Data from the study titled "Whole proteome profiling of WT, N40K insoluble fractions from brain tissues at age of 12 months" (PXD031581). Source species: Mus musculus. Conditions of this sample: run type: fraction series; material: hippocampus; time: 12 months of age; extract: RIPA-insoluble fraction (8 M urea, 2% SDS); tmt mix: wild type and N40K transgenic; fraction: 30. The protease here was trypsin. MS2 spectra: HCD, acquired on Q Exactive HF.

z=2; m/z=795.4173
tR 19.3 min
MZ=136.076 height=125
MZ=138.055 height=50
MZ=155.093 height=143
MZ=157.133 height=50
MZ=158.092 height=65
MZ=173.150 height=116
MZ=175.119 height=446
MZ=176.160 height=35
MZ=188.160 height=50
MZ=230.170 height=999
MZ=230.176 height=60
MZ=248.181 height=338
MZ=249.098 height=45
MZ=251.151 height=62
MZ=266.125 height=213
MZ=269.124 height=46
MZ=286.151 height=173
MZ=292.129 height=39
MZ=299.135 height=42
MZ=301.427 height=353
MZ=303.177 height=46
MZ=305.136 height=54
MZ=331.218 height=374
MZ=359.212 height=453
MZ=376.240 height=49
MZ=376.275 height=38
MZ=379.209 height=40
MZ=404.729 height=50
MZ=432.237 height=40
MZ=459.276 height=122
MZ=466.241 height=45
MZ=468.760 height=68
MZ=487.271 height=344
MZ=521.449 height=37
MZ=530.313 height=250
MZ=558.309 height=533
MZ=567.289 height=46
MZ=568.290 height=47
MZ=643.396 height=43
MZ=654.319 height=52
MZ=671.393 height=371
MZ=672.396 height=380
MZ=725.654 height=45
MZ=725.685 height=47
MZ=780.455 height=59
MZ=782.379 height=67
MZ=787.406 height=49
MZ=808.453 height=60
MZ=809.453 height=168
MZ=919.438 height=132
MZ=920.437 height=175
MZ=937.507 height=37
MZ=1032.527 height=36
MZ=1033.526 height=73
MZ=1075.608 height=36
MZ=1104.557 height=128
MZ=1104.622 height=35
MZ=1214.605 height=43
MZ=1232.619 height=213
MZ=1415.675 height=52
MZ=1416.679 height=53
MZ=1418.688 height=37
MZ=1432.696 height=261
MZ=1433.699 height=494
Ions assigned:
y1 +R 175.12
y2 +Q 303.18
y3 +Y 466.24
y4 +T 567.29
y5 +S 654.32
y6 +Q 782.38
y7 +H 919.44
y8 +L 1032.53
b1 +(+229.16)-E 359.21
b2 +Q 487.27
b3 +A 558.31
b4 +L 671.39
b5 +H 808.45
b5 2+ 404.73
b6 2+ +Q 468.76
y1-NH3 158.09
y2-NH3 286.15
a1 331.22
a2 459.28
a3 530.31
a4 643.40
a5 780.46
internal LH 251.15
internal HQ 266.13
internal YQ 292.13
internal LHQ 379.21
immonium Y 136.08
whole tag 230.17
Suggested sequence: (+229.16)-EQALHQSTYQR (confidence 99%)
Modifications: a TMT 6/10/11-plex tag on the N-terminus | Formula: C65[13C]4H109N20[15N]O22 | Precursor error: +2.5 ppm | Share of listed intensity explained: 58% | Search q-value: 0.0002 | Order taken from the database: none